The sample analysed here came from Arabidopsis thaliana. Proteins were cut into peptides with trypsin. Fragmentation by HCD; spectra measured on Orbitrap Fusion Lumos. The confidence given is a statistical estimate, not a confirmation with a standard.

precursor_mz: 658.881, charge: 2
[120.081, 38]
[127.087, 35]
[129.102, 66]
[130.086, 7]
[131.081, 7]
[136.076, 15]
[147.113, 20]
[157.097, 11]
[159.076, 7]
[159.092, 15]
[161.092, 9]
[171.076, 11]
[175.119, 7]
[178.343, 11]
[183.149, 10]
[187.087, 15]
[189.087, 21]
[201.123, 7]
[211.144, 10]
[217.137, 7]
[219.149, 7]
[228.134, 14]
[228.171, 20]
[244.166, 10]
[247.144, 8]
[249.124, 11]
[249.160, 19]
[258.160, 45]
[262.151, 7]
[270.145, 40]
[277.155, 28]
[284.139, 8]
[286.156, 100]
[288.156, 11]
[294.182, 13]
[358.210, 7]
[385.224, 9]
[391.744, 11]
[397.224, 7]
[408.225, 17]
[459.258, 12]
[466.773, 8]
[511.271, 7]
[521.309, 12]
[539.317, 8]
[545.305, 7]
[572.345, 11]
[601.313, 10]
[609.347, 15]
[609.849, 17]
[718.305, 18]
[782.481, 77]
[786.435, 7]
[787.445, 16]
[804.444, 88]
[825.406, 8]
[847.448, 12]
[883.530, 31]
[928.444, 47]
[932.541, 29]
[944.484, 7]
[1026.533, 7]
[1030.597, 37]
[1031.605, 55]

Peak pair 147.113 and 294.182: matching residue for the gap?
The gap is 147.069, which matches phenylalanine (F), residue mass 147.068.

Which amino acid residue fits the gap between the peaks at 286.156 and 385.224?
The residue matching the gap of 99.068 is valine (V), residue mass 99.068.

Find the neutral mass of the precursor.
Mass (neutral) 1315.747 Da, computed as (m/z − 1.00728) × 2.

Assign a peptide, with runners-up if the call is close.
VWVKPWLNFK
Reliability: 99%
Alternatives: n/a

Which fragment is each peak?
147.113 [y(1)], 294.182 [y(2)], 408.225 [y(3)], 521.309 [y(4)], 804.444 [y(6)], 932.541 [y(7)], 466.773 [y(7)^2+], 1031.605 [y(8)], 609.347 [y(9)^2+], 286.156 [b(2)], 385.224 [b(3)], 129.102 [y(1)-H2O], 130.086 [y(1)-NH3], 277.155 [y(2)-NH3], 258.160 [a(2)], 397.224 [PWL internal], 511.271 [PWLN internal], 120.081 [imm F], 159.092 [imm W], 609.849 [y(9)^2+ isotope]

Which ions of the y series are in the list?
y1, y2, y3, y4, y6, y7, y8 and y9.

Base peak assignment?
The ion b(2) gives the peak at m/z 286.156; it corresponds to the first 2 residues (VW), charge 1+.

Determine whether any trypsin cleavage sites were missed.
Missed cleavages: none.

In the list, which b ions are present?
b2 and b3.